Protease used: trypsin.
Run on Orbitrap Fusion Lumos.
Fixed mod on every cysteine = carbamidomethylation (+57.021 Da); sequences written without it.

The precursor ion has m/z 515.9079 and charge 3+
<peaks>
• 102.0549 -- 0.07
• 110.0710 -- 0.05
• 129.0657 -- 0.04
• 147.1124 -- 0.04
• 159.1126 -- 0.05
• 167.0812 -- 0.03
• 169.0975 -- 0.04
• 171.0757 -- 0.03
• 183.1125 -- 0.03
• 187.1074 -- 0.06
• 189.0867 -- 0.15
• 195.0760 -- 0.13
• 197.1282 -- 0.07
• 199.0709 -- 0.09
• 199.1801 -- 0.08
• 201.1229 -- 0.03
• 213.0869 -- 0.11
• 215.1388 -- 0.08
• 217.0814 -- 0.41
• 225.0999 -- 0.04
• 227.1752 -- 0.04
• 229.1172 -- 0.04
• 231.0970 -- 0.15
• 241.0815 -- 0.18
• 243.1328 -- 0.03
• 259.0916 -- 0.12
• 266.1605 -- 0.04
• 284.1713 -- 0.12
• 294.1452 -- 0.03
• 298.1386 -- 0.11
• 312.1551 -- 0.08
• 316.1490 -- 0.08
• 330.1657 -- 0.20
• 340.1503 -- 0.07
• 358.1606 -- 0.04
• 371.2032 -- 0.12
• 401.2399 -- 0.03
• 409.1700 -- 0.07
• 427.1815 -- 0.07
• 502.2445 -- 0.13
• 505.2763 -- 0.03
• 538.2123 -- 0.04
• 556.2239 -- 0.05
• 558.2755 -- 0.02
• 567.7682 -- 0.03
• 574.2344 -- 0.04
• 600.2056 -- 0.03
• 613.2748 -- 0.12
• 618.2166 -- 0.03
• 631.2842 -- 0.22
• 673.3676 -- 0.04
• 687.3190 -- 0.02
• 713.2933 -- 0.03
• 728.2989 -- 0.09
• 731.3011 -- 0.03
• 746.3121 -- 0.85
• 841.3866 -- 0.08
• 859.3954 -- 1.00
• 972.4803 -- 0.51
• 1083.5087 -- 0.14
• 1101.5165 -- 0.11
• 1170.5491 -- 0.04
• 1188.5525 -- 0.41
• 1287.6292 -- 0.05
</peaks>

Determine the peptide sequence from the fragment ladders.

The precursor m/z of 515.9079 at charge 3+ translates to a neutral mass of 1544.702 Da.

Reading the y ions from the C-terminus, with water plus a proton (19.018) as the start:
y1 147.1124: +128.0946 = K
y2 284.1713: +137.0589 = H
y3 371.2032: +87.0319 = S
y4 502.2445: +131.0413 = M
y5 631.2842: +129.0397 = E
y6 746.3121: +115.0279 = D
y7 859.3954: +113.0833 = L/I
y8 972.4803: +113.0849 = L/I
y9 1101.5165: +129.0362 = E
y10 1188.5525: +87.0360 = S
y11 1287.6292: +99.0767 = V
Difference between MH+ and the last y ion: 258.08 = tentatively E + E

b ladder as read from the N-terminus, with a proton (1.007) as the base:
b2 259.0916: +258.0843 = tentatively E + E
b3 358.1606: +99.0690 = V
b5 574.2344: +216.0738 = a gap that fits D + T, or E + S (order open)
b6 687.3190: +113.0846 = L/I

These steps get as far as <258.0843>VSELLDEMSHK, leaving the gaps open. Leu and Ile weigh the same, so both are written L.

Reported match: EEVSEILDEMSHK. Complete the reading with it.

258.0843 Da is EE, whose residues add up to 258.085.
Peptide mass: 1544.703 Da (calculated).

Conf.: 0.99
Annotated peaks:
ion	m/z
y1	147.1124
y2	284.1713
y3	371.2032
y4	502.2445
y5	631.2842
y5 2+	316.1490
y6	746.3121
y7	859.3954
y8	972.4803
y9	1101.5165
y10	1188.5525
y11	1287.6292
b2	259.0916
b3	358.1606
b5	574.2344
b6	687.3190
y2-H2O	266.1605
y5-H2O	613.2748
y6-H2O	728.2989
y7-H2O	841.3866
y9-H2O	1083.5087
y10-H2O	1170.5491
b2-H2O	241.0815
b3-H2O	340.1503
b4-H2O	427.1815
b5-H2O	556.2239
a1	102.0549
a2	231.0970
a3	330.1657
internal VS-CO	159.1126
internal VS-H2O	169.0975
internal VS	187.1074
internal SE-CO	189.0867
internal SE-H2O	199.0709
internal IL-CO	199.1801
internal EV-CO	201.1229
internal EI-CO	215.1388
internal SE	217.0814
internal SH	225.0999
internal IL	227.1752
internal EV	229.1172
internal EI	243.1328
immonium H	110.0710